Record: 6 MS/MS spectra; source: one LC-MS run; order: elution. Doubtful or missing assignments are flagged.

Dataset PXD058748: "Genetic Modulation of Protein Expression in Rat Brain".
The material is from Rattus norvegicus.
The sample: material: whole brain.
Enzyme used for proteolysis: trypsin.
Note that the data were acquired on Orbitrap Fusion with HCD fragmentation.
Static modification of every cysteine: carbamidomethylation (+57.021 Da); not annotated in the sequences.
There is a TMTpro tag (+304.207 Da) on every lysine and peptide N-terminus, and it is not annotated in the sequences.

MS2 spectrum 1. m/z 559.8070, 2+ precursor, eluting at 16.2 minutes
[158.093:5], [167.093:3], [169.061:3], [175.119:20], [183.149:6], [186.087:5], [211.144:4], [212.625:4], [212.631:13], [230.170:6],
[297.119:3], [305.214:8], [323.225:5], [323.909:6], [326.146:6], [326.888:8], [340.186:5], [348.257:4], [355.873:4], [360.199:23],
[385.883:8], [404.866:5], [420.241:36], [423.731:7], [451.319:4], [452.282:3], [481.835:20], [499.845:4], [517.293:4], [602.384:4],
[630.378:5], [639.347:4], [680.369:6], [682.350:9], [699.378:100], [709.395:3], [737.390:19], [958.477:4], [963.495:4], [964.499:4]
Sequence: DPLEGQR (40%) / DPIEGQR (40%) / something unlisted (20%)
I/L variants: identical fragment masses.
Ions assigned (best match):
m/z 699.378: y6
m/z 420.241: b1
m/z 360.199: y3
m/z 175.119: y1
m/z 682.350: y6-NH3
m/z 305.214: cleaved tag
m/z 183.149: internal-PL-CO
m/z 158.093: y1-NH3
m/z 186.087: internal-GQ
m/z 340.186: internal-PLE
m/z 630.378: b3
m/z 211.144: internal-PL
m/z 517.293: b2
m/z 602.384: a3

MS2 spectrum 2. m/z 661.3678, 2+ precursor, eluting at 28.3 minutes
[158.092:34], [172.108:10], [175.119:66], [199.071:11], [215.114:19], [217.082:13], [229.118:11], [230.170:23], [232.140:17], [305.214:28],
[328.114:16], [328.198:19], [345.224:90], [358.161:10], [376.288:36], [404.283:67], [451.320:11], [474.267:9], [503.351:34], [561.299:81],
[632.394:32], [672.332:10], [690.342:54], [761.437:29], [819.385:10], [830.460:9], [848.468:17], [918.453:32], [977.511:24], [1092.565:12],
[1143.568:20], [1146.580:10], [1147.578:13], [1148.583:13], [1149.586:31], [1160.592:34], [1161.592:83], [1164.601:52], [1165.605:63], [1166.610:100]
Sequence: VVEESELGR (99%)
Mods: only the fixed ones
Molecular formula: C50[13C]7H97N13[15N]2O20
Calculated mass: 1320.7210 Da
Ions assigned:
m/z 345.224: y3
m/z 561.299: y5
m/z 404.283: b1
m/z 175.119: y1
m/z 690.342: y6
m/z 376.288: a1
m/z 503.351: b2
m/z 158.092: y1-NH3
m/z 632.394: b3
m/z 918.453: y8
m/z 761.437: b4
m/z 305.214: cleaved tag
m/z 977.511: b6
m/z 215.114: y2-NH3
m/z 328.198: y3-NH3
m/z 848.468: b5
m/z 232.140: y2
m/z 217.082: internal-ES
m/z 229.118: internal-VE
m/z 199.071: internal-ES-H2O
m/z 672.332: y6-H2O
m/z 819.385: y7
m/z 358.161: internal-VEE
m/z 830.460: b5-H2O
m/z 474.267: y4

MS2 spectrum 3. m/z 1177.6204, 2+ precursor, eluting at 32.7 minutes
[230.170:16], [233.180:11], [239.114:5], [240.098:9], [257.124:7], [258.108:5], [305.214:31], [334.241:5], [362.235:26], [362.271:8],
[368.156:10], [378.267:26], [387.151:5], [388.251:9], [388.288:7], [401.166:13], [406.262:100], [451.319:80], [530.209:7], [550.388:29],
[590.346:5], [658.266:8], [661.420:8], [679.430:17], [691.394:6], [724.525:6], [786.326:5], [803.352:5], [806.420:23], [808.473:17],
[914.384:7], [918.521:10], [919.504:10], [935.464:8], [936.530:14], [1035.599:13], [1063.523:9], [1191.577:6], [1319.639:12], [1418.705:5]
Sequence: TPSTDEQQQVQEEVK (99%)
Mods: only the fixed ones
Molecular formula: C87[13C]14H166N22[15N]4O37
Calculated mass: 2353.2258 Da
Ions assigned:
m/z 406.262: b1
m/z 451.319: y1
m/z 305.214: cleaved tag
m/z 550.388: y2
m/z 378.267: a1
m/z 806.420: b5
m/z 679.430: y3
m/z 808.473: y4
m/z 936.530: y5
m/z 1035.599: y6
m/z 401.166: internal-PSTD
m/z 1319.639: b9
m/z 918.521: y5-H2O
m/z 919.504: y5-NH3
m/z 240.098: internal-EQ-H2O
m/z 1063.523: b7
m/z 658.266: internal-PSTDEQ
m/z 935.464: b6
m/z 661.420: y3-H2O
m/z 257.124: internal-QQ
m/z 530.209: internal-PSTDE
m/z 691.394: b4
m/z 1191.577: b8
m/z 387.151: internal-QEE
m/z 258.108: internal-EQ
m/z 590.346: b3
m/z 1418.705: b10

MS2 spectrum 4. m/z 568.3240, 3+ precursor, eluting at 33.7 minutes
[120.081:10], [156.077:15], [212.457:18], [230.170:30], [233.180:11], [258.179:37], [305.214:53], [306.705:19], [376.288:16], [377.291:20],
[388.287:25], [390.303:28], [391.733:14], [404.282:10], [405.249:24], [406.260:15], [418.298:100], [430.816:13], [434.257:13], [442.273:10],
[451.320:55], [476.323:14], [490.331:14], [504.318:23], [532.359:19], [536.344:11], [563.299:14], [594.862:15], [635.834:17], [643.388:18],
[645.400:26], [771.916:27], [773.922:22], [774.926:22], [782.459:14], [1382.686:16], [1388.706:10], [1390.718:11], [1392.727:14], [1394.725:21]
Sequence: EELSEGFRK (90%)
Mods: only the fixed ones
Molecular formula: C63[13C]14H125N15[15N]4O23
Calculated mass: 1701.9547 Da
Ions assigned:
m/z 451.320: y1
m/z 305.214: cleaved tag
m/z 406.260: y4²⁺
m/z 563.299: b2
m/z 434.257: b1
m/z 120.081: Imm-F

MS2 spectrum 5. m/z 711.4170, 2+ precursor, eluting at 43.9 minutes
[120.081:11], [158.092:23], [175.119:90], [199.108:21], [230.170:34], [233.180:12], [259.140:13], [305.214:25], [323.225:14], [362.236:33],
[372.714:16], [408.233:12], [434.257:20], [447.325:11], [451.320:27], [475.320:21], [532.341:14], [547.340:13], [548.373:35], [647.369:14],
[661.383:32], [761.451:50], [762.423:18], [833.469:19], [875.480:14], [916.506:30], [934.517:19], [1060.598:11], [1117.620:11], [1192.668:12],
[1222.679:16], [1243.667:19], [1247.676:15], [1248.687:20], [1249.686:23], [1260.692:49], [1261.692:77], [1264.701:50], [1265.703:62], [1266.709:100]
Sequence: GLGETATVLTR (99%)
Mods: only the fixed ones
Molecular formula: C55[13C]7H109N15[15N]2O20
Calculated mass: 1420.8210 Da
Ions assigned:
m/z 175.119: y1
m/z 761.451: y7
m/z 362.236: b1
m/z 661.383: b4
m/z 916.506: b7-H2O
m/z 305.214: cleaved tag
m/z 158.092: y1-NH3
m/z 475.320: b2
m/z 934.517: b7
m/z 833.469: b6
m/z 372.714: y7-NH3²⁺
m/z 532.341: b3
m/z 259.140: y2-NH3
m/z 447.325: a2
m/z 1060.598: y10

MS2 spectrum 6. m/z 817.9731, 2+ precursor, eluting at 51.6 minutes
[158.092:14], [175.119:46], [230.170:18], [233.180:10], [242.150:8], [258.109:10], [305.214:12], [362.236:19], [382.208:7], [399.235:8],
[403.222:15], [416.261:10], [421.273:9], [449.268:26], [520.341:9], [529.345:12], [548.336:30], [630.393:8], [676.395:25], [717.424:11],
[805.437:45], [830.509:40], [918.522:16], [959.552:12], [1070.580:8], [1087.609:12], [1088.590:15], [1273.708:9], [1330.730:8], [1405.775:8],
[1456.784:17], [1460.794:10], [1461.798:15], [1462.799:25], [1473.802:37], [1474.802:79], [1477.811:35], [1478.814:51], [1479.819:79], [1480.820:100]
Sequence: GSVQELSTIQIR (99%)
Mods: only the fixed ones
Molecular formula: C64[13C]7H124N18[15N]2O23
Calculated mass: 1633.9324 Da
Ions assigned:
m/z 175.119: y1
m/z 805.437: b5
m/z 830.509: y7
m/z 548.336: b3
m/z 449.268: b2
m/z 676.395: b4
m/z 362.236: b1
m/z 918.522: b6
m/z 1088.590: b8-H2O
m/z 158.092: y1-NH3
m/z 529.345: y4
m/z 305.214: cleaved tag
m/z 1087.609: y9
m/z 959.552: y8
m/z 717.424: y6
m/z 416.261: y3
m/z 258.109: internal-QE
m/z 520.341: a3
m/z 421.273: a2
m/z 1273.708: y11
m/z 1070.580: y9-NH3
m/z 630.393: y5
m/z 399.235: y3-NH3
m/z 242.150: internal-IQ